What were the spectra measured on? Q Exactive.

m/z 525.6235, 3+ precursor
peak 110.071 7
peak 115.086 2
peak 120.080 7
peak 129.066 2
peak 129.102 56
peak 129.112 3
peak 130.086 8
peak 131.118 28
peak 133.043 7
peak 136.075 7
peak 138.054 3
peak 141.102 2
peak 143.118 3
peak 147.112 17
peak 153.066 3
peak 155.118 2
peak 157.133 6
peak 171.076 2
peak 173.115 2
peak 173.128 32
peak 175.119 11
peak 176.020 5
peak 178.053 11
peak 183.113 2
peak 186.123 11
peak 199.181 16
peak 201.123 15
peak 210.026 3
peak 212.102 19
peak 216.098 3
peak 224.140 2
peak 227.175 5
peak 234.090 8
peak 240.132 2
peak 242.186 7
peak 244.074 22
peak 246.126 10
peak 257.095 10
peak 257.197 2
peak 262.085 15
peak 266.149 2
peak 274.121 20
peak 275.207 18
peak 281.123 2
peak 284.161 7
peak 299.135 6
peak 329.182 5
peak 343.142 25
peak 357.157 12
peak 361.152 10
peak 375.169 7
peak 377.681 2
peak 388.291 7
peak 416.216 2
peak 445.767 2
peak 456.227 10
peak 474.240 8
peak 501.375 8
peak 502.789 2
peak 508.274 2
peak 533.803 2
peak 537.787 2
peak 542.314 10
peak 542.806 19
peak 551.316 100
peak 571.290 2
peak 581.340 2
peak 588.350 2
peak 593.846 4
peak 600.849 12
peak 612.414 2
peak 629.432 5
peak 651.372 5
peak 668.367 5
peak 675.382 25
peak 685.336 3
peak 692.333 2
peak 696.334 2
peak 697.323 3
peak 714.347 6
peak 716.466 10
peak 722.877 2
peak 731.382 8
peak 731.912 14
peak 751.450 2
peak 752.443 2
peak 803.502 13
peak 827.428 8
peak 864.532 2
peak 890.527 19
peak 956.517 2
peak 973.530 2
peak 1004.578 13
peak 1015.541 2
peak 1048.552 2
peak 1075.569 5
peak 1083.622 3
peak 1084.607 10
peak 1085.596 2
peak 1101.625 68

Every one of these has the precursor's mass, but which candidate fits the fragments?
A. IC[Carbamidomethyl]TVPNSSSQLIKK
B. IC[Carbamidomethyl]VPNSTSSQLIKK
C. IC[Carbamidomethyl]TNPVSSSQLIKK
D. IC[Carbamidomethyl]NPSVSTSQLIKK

IC[Carbamidomethyl]TVPNSSSQLIKK (A).

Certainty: 99%
Peak annotations:
129.102	y1-H2O
130.086	y1-NH3
133.043	imm(C(cam))
147.112	y1
173.128	int TV-CO
183.113	int TV-H2O
199.181	int LI-CO
201.123	int TV
212.102	int PN
216.098	int SQ
227.175	int LI
234.090	int C[Carbamidomethyl]T-CO
242.186	int IK
244.074	int C[Carbamidomethyl]T-H2O
246.126	a2
257.197	y2-H2O
262.085	int C[Carbamidomethyl]T
274.121	b2
275.207	y2
281.123	int PNS-H2O
299.135	int PNS
329.182	int SQL
343.142	int C[Carbamidomethyl]TV-H2O
357.157	b3-H2O
361.152	int C[Carbamidomethyl]TV
375.169	b3
388.291	y3
416.216	int SSQL
445.767	y8^2+
456.227	b4-H2O
474.240	b4
501.375	y4
502.789	y9^2+
542.314	y10-H2O^2+
542.806	y10-NH3^2+
551.316	y10^2+
571.290	b5
600.849	y11^2+
612.414	y5-NH3
629.432	y5
651.372	y12^2+
685.336	b6
716.466	y6
722.877	y13-NH3^2+
731.382	y13^2+
803.502	y7
890.527	y8
1004.578	y9
1083.622	y10-H2O
1084.607	y10-NH3
1085.596	y10-NH3 M+1
1101.625	y10